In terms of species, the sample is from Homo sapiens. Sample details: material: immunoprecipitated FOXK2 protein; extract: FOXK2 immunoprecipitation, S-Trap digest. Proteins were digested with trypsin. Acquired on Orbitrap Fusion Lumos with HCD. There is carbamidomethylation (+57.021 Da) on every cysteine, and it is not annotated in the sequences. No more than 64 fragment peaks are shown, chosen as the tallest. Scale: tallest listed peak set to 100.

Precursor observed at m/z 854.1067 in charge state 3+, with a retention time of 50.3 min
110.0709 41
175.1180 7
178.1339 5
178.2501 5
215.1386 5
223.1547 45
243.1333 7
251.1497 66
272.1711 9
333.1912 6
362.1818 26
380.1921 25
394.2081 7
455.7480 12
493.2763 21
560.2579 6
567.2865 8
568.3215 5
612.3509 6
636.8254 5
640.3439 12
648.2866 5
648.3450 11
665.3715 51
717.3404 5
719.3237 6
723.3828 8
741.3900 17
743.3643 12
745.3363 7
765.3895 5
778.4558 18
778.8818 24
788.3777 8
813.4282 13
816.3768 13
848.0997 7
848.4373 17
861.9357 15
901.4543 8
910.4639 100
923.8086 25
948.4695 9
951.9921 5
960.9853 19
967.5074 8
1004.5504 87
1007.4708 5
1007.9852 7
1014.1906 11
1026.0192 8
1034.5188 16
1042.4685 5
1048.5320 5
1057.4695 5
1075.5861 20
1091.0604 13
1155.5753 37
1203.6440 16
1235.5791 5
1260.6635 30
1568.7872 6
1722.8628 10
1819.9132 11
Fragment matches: 110.0709: immonium H, 175.1180: y1, 215.1386: int. LE-CO, 223.1547: a2, 243.1333: int. LE, 251.1497: b2, 272.1711: y2, 333.1912: y6++, 362.1818: b3-H2O, 380.1921: b3, 394.2081: int. PPAQ, 493.2763: b4, 568.3215: y5, 612.3509: a5, 640.3439: b5, 648.3450: y6-NH3, 665.3715: y6, 723.3828: b6-H2O, 741.3900: b6, 743.3643: b16++, 778.4558: y7, 778.8818: b17++, 848.0997: parent-H2O+++, 848.4373: parent-NH3+++, 861.9357: y19++, 901.4543: y20-H2O++, 910.4639: y20++, 948.4695: b20++, 960.9853: y21++, 1004.5504: y9, 1034.5188: y22++, 1075.5861: y10, 1091.0604: y23++, 1155.5753: y24++, 1203.6440: y12, 1260.6635: y13, 1568.7872: y17, 1722.8628: y19, 1819.9132: y20
Leading candidate: HLEIFTPPGGGGHGGAAPELPPAQPR, probability 0.99
Modified residues: none | Elemental formula: C115H174N34O33 | Monoisotopic mass: 2559.2983 Da | Intensity explained: 82% | Bonds covered: 16 of 25 | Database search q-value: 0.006 | Neutral mass: 2559.298 Da | Order taken from the database: H1-L2, P8-G9, G10-H13, G15-A16, P18-E19, P22-Q24